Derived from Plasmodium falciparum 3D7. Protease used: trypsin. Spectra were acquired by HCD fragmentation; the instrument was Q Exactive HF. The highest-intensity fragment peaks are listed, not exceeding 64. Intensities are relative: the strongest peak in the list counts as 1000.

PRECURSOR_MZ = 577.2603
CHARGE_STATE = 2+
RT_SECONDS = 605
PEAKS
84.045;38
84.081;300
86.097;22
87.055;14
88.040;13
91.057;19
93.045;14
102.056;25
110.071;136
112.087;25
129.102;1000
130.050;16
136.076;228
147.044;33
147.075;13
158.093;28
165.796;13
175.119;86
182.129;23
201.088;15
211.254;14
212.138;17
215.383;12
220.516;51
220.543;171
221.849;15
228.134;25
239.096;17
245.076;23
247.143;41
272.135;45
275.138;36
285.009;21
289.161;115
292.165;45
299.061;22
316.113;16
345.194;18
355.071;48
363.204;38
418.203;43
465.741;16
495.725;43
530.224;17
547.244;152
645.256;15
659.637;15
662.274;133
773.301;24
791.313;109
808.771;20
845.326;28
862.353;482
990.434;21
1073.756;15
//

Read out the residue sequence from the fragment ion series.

From precursor m/z 577.2603 and charge 2+, the neutral mass comes to 1152.506 Da.

We read the y series from the C-terminus, starting from water plus a proton (19.018):
y1 175.119: +156.101 = R
y2 289.161: +114.042 = N
y3 418.203: +129.042 = E
y4 547.244: +129.041 = E
y5 662.274: +115.030 = D
y6 791.313: +129.039 = E
y7 862.353: +71.040 = A
y8 990.434: +128.081 = K
MH+ - last y ion: 163.08 = Y

Reading from the N-terminal end, the b series starts at a proton (1.007):
b2 292.165: +291.158 = a gap that may be K + Y (this step gives no order)
b3 363.204: +71.039 = A

The match is the peptide YKAEDEENR. Its calculated mass is 1152.505 Da.

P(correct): 99%
Annotation: 175.119 is y1, 289.161 is y2, 418.203 is y3, 547.244 is y4, 662.274 is y5, 791.313 is y6, 862.353 is y7, 990.434 is y8, 495.725 is y8^2, 292.165 is b2, 363.204 is b3, 158.093 is y1-NH3, 272.135 is y2-NH3, 530.224 is y4-NH3, 773.301 is y6-H2O, 845.326 is y7-NH3, 275.138 is b2-NH3, 345.194 is b3-H2O, 201.088 is int. AE, 245.076 is int. ED, 316.113 is int. AED, 84.045 is E-H2O immonium, 84.081 is K-NH3 immonium, 87.055 is N immonium, 88.040 is D immonium, 102.056 is E immonium, 112.087 is R-NH3 immonium, 136.076 is Y immonium